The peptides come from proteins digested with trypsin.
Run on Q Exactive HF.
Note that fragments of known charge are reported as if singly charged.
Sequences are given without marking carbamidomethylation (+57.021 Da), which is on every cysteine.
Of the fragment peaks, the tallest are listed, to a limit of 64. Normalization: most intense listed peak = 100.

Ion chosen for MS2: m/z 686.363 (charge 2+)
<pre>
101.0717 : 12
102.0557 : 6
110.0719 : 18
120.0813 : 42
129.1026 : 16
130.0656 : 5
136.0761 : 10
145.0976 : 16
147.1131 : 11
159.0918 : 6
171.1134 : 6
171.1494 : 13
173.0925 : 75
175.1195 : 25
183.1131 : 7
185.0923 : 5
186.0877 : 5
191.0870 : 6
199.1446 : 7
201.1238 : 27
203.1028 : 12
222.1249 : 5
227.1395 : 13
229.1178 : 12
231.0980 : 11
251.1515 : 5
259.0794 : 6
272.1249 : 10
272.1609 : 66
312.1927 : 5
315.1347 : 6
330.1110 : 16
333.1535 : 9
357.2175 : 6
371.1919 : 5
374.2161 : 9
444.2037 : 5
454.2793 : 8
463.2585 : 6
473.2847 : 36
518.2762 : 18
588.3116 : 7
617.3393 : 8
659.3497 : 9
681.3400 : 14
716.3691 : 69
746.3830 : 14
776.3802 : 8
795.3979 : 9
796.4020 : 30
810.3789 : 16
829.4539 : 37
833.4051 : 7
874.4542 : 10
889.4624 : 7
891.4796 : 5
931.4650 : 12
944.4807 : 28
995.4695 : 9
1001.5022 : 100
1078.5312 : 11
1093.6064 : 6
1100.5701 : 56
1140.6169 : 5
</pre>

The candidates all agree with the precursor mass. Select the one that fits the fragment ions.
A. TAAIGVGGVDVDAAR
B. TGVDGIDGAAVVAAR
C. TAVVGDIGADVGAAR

Final answer: C, TAVVGDIGADVGAAR. Looking at matched b and y ions, we get 3 for A, 2 for B and 12 for C.

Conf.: almost certain, 99%
Peak identities:
- 145.0976: a2
- 171.1134: internal AV
- 171.1494: internal VV-CO
- 173.0925: b2
- 175.1195: y1
- 199.1446: internal VV
- 201.1238: internal DI-CO
- 229.1178: internal DI
- 272.1249: internal VGD
- 272.1609: b3
- 371.1919: internal VVGD
- 374.2161: y4
- 473.2847: y5
- 588.3116: y6
- 659.3497: y7
- 716.3691: y8
- 829.4539: y9
- 944.4807: y10
- 1001.5022: y11
- 1100.5701: y12